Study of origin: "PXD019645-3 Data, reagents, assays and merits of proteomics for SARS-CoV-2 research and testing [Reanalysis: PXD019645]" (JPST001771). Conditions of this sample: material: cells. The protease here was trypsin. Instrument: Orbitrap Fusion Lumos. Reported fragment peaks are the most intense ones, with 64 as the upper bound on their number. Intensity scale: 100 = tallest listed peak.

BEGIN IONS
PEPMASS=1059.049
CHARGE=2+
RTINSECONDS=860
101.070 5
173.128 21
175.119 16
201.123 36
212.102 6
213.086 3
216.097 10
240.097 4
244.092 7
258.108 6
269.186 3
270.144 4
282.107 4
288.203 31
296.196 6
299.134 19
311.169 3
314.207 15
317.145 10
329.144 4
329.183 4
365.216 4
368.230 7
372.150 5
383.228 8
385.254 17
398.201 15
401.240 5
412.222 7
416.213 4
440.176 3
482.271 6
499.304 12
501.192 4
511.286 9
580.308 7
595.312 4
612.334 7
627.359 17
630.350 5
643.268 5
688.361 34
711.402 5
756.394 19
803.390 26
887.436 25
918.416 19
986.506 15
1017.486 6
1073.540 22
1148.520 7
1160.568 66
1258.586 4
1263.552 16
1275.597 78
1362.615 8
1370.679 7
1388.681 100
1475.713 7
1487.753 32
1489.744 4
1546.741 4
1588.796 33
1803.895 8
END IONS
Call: SLISQTVIDSSVMEQNPLR
Chance of being right: 99%
Other contenders: none in contention
Modifications: none
Elemental formula: C89H153N25O32S
Theoretical neutral mass: 2116.0834 Da
Share of listed intensity explained: 77%
Order not shown by the fragments: S1-L2
Peak identities:
| m/z | ion |
|---|---|
| 1388.681 | y12 |
| 1275.597 | y11 |
| 1160.568 | y10 |
| 201.123 | b2 |
| 1588.796 | y14 |
| 1487.753 | y13 |
| 288.203 | y2 |
| 887.436 | y7 |
| 1073.540 | y9 |
| 173.128 | a2 |
| 756.394 | y6 |
| 299.134 | int(SQT-H2O) |
| 385.254 | y3 |
| 627.359 | y5 |
| 175.119 | y1 |
| 986.506 | y8 |
| 314.207 | b3 |
| 499.304 | y4 |
| 317.145 | int(SQT) |
| 216.097 | int(SQ) |
| 511.286 | b5-H2O |
| 383.228 | b4-H2O |
| 1803.895 | y16 |
| 612.334 | b6-H2O |
| 1370.679 | y12-H2O |
| 368.230 | y3-NH3 |
| 212.102 | int(NP) |
| 258.108 | int(EQ) |
| 482.271 | y4-NH3 |
| 296.196 | b3-H2O |
| 711.402 | b7-H2O |
| 372.150 | int(EQN) |
| 630.350 | b6 |
| 101.070 | imm Q |
| 401.240 | b4 |
| 240.097 | int(EQ-H2O) |
| 416.213 | int(SQTV) |
| 329.183 | int(ISQ) |
| 311.169 | int(ISQ-H2O) |